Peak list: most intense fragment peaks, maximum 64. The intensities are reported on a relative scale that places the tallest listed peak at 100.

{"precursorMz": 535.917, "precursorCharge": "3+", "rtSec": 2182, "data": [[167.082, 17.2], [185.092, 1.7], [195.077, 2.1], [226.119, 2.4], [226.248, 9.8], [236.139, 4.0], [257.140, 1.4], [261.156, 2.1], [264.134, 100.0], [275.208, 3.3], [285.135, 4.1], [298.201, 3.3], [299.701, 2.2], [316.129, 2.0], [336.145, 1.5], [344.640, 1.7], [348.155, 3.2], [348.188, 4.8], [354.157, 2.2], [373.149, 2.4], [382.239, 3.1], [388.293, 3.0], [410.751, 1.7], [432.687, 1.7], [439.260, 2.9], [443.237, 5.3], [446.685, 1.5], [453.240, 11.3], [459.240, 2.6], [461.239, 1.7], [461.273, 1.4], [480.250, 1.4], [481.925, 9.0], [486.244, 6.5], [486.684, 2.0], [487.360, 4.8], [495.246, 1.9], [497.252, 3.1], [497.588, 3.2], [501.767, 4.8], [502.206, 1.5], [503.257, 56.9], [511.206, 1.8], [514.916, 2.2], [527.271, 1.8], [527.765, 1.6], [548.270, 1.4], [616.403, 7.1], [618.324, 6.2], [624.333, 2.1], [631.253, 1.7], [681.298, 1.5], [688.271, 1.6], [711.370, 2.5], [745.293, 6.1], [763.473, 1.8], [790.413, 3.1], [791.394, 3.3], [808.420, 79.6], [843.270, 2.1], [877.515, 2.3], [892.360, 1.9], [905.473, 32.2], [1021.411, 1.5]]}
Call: S[+79.9663]M[+15.9949]REEGGFEVIKK
Confidence in the match: almost certain
Modifications: phosphorylation on S1 and oxidation on M2 | Calculated monoisotopic mass: 1604.7270 Da | Intensity explained: 25% | Bond coverage: 8 of 12 | Neutral mass: 1604.729 Da | Order taken from the database: M2-E5
Annotated peaks: [(503.257, "prec-H3PO4^3"), (616.403, "y5"), (745.293, "b7-H3PO4"), (487.360, "y4"), (275.208, "y2"), (382.239, "y6^2"), (388.293, "y3"), (439.260, "y8^2"), (373.149, "b7-H3PO4^2"), (877.515, "y8"), (299.701, "y5-H2O^2"), (843.270, "b7"), (316.129, "b5-H3PO4^2"), (892.360, "b8-H3PO4"), (511.206, "b9-H3PO4^2"), (763.473, "y6"), (344.640, "b6-H3PO4^2"), (410.751, "y7^2"), (631.253, "b5-H3PO4"), (688.271, "b6-H3PO4"), (446.685, "b8-H3PO4^2"), (502.206, "b4-H3PO4"), (1021.411, "b9-H3PO4"), (480.250, "y12^3")]

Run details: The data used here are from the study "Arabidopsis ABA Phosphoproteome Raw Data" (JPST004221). Origin (species): Arabidopsis thaliana. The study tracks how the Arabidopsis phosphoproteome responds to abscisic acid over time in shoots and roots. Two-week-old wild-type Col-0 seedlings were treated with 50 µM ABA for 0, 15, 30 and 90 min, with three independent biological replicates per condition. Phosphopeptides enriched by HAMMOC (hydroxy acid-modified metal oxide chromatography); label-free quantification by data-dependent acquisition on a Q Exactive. Sample conditions: strain: Col-0; genotype: wild type; material: shoot; treatment: abscisic acid (ABA); dose: 50 µM; time: 90 min; extract: phosphopeptide enrichment (HAMMOC). For digestion, trypsin was used. Instrument = Q Exactive; fragmentation = HCD.